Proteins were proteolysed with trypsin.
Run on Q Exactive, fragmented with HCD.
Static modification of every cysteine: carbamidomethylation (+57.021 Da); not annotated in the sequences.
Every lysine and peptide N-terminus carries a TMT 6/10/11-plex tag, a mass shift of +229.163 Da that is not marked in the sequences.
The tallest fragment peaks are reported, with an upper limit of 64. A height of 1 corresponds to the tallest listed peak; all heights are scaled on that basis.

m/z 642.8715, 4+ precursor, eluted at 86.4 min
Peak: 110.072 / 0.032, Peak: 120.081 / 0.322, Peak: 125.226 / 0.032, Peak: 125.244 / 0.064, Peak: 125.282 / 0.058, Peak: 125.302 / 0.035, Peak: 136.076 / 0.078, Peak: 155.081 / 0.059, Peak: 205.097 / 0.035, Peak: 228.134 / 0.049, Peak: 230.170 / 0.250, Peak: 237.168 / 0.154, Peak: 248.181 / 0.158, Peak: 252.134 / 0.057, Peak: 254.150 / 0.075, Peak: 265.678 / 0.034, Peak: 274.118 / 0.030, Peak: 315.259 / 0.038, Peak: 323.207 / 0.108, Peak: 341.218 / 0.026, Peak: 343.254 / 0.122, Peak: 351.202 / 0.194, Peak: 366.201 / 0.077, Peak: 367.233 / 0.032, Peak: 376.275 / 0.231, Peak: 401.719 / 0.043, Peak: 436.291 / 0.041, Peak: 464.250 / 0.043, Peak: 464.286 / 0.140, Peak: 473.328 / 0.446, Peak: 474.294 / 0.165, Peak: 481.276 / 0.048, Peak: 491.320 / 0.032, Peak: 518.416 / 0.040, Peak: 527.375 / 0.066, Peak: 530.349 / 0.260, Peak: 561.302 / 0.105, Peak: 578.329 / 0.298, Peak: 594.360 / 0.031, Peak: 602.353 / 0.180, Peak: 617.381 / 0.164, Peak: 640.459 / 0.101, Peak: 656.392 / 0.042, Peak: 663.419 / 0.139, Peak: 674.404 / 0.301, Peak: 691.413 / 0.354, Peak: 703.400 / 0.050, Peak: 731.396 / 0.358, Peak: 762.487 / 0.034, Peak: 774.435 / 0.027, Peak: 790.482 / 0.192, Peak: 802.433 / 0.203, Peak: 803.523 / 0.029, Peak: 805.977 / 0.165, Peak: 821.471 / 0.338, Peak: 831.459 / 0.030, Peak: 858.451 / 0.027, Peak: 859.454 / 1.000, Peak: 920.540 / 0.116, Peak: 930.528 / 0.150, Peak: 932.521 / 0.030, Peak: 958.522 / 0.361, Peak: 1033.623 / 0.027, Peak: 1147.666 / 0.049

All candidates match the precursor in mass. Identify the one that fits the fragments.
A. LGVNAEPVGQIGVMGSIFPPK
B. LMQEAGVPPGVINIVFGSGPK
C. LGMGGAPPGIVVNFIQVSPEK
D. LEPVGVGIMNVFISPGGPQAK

Result: B, LMQEAGVPPGVINIVFGSGPK.

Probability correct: 99%
Assignments: 120.081 is Imm-F, 155.081 is internal PG, 205.097 is internal FG, 228.134 is internal IN, 230.170 is intact tag, 237.168 is y(2)²⁺, 252.134 is internal PPG, 254.150 is internal GVP, 265.678 is y(3)²⁺, 315.259 is a(1), 341.218 is internal INI, 343.254 is b(1), 351.202 is internal GVPP, 367.233 is internal PGVI, 376.275 is y(1), 464.286 is internal PPGVI, 473.328 is y(2), 474.294 is b(2), 481.276 is internal PGVIN, 530.349 is y(3), 578.329 is internal PPGVIN, 594.360 is internal PGVINI, 602.353 is b(3), 617.381 is y(4), 656.392 is y(5)-H2O, 674.404 is y(5), 703.400 is a(4), 731.396 is b(4), 774.435 is a(5), 802.433 is b(5), 805.977 is y(14)²⁺, 821.471 is y(6), 831.459 is a(6), 859.454 is b(6), 920.540 is y(7), 930.528 is a(7), 958.522 is b(7), 1033.623 is y(8), 1147.666 is y(9)